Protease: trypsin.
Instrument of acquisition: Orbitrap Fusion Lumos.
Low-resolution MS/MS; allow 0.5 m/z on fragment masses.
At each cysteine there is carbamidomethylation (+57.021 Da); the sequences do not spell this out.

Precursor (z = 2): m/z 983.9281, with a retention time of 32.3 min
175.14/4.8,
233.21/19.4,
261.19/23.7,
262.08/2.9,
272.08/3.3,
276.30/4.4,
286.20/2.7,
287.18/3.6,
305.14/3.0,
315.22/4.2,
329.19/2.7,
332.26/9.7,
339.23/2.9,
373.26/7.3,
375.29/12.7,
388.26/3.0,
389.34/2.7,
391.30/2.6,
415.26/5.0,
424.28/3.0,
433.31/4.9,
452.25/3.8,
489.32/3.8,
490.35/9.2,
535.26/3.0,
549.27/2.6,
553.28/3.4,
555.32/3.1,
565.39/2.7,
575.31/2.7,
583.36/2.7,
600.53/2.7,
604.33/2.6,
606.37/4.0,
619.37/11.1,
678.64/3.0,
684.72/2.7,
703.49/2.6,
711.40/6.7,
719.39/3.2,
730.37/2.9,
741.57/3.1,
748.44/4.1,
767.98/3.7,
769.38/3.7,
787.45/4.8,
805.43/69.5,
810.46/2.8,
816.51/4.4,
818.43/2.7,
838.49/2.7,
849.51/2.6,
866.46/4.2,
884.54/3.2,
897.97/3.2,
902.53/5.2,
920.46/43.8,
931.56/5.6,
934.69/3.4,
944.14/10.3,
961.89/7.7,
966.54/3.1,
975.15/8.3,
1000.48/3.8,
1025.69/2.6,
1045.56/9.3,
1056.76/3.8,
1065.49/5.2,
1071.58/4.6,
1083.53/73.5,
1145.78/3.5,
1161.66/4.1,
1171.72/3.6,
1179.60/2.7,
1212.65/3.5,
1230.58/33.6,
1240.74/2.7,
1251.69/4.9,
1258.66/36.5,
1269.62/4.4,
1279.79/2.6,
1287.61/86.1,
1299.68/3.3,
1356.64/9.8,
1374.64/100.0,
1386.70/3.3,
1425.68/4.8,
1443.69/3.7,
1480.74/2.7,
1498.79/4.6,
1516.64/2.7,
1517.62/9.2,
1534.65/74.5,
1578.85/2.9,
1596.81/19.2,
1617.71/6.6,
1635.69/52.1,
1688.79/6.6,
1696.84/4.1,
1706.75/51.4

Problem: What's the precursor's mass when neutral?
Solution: That works out to 1965.842 Da: (m/z − 1.00728) × 2.

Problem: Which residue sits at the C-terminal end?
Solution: Arginine, R.

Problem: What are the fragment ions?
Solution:
1374.64 y12+
1287.61 y11+
1534.65 y13+
1083.53 y9+
805.43 y7+
1635.69 y14+
1706.75 y15+
920.46 y8+
1230.58 y10+
261.19 b2+
233.21 a2+
375.29 y3+
619.37 y5+
1356.64 y12-H2O+
332.26 b3+
1517.62 y13-NH3+
490.35 y4+
975.15 precursor-H2O++
1617.71 y14-H2O+
1688.79 y15-H2O+
1065.49 y9-H2O+
902.53 y8-H2O+
415.26 b4-H2O+
433.31 b4+
175.14 y1+
787.45 y7-H2O+
1269.62 y11-H2O+
276.30 y2+
866.46 b8-H2O+
748.44 y6+
767.98 y13++
1212.65 y10-H2O+
884.54 b8+
719.39 b7-H2O+
730.37 y6-H2O+
818.43 y14++
575.31 b5-H2O+
1516.64 y13-H2O+
565.39 a5+

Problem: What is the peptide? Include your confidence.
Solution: FLATCSGFYDGEEDVTR
Posterior probability: 0.99
Runners-up: none in contention

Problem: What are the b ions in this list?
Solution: b2, b3, b4 and b8.

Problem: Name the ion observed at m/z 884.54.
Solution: m/z 884.54 is b8+: the first 8 residues (FLATCSGF), charge 1+.

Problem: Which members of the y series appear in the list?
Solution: y1, y2, y3, y4, y5, y6, y7, y8, y9, y10, y11, y12, y13, y14 and y15.

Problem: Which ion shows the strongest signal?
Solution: The peak at m/z 1374.64 is y12+: the last 12 residues (SGFYDGEEDVTR), charge 1+.